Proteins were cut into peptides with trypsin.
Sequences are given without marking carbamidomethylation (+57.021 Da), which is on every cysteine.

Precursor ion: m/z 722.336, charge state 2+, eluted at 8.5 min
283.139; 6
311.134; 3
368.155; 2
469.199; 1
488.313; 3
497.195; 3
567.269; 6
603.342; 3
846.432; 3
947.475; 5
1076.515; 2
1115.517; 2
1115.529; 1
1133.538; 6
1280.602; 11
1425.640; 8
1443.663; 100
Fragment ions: 488.313 -> y4, 603.342 -> y5, 846.432 -> y7, 947.475 -> y8, 1076.515 -> y9, 1133.538 -> y10, 567.269 -> y10^2+, 1280.602 -> y11, 311.134 -> b2, 368.155 -> b3, 497.195 -> b4, 1115.529 -> y10-H2O, 283.139 -> a2, 1443.663 -> parent
Top candidate: YFGETNEDVNKK
Posterior probability: 99%
Mods: none
Bond coverage: 7 of 11
Measured neutral mass: 1442.657 Da
Cleavage: one end was not made by the enzyme
Order taken from the database: N6-E7, V9-K12